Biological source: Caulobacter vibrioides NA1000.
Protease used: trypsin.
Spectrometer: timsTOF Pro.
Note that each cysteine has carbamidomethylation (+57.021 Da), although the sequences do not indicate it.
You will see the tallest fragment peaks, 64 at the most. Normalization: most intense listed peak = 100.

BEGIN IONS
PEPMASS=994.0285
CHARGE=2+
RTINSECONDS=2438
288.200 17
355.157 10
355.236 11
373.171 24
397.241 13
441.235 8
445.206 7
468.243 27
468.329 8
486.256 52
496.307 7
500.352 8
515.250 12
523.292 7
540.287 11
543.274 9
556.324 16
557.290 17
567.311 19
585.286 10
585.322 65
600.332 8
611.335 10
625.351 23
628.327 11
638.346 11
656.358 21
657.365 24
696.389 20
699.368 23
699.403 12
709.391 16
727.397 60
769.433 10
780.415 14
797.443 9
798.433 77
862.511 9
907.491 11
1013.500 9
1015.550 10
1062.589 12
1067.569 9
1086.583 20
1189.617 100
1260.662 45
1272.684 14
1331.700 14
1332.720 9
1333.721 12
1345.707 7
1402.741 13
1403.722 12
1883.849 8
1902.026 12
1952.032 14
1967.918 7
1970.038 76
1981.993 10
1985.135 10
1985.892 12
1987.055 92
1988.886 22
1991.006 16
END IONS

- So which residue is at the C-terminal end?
  Arginine, i.e. R.

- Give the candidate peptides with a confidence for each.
  TAEALVAAAPDDQYALVLR
Probability correct: 99%

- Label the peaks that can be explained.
  288.200,y2
500.352,y4
862.511,y7
1189.617,y10
1260.662,y11
1331.700,y12
1402.741,y13
373.171,b4
486.256,b5
585.322,b6
656.358,b7
727.397,b8
798.433,b9
355.157,b4-H2O
468.243,b5-H2O
567.311,b6-H2O
638.346,b7-H2O
709.391,b8-H2O
780.415,b9-H2O
699.403,a8
1987.055,parent
355.236,internal ALVA
Probable co-eluting peptide: SPIVVEATQPSAVLSVAYR/2 at m/z 994.05, with b4 397.241, b6 625.351, b7 696.389, b8 797.443, y10 1062.589